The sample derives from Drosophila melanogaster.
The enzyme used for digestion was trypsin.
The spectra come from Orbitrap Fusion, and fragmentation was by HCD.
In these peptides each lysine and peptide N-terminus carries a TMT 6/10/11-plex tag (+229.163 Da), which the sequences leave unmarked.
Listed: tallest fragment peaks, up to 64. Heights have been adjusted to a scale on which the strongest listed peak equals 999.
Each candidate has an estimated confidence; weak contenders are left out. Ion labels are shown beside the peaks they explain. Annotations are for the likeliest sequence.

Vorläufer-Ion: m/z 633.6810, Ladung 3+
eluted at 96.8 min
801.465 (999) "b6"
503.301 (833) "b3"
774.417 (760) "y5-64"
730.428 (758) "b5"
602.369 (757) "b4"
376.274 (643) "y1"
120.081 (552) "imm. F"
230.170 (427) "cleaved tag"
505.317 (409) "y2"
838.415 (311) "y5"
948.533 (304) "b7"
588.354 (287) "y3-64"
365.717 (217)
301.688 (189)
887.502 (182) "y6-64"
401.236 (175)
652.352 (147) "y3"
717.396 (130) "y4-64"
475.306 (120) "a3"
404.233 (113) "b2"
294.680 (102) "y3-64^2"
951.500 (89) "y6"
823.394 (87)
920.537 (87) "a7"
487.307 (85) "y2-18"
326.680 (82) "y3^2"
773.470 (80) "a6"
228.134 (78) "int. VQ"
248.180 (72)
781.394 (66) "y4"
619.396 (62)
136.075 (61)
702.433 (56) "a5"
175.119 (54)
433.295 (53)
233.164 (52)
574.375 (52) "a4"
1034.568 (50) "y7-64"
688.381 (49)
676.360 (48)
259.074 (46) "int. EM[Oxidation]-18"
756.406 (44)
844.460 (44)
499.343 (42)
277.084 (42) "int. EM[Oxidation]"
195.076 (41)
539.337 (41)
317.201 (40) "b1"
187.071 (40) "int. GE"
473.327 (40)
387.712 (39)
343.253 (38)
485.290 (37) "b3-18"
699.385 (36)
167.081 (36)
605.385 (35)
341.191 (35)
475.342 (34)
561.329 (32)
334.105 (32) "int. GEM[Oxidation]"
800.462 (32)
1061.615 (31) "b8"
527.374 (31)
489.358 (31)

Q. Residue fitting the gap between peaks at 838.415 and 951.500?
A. The peaks are 113.085 apart, matching leucine or isoleucine (L/I) with residue mass 113.084.

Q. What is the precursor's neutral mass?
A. Mass (neutral) 1898.021 Da, computed as (m/z − 1.00728) × 3.

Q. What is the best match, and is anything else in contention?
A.
- SSVVQAFLGEM[Oxidation]EK (prob. 99%)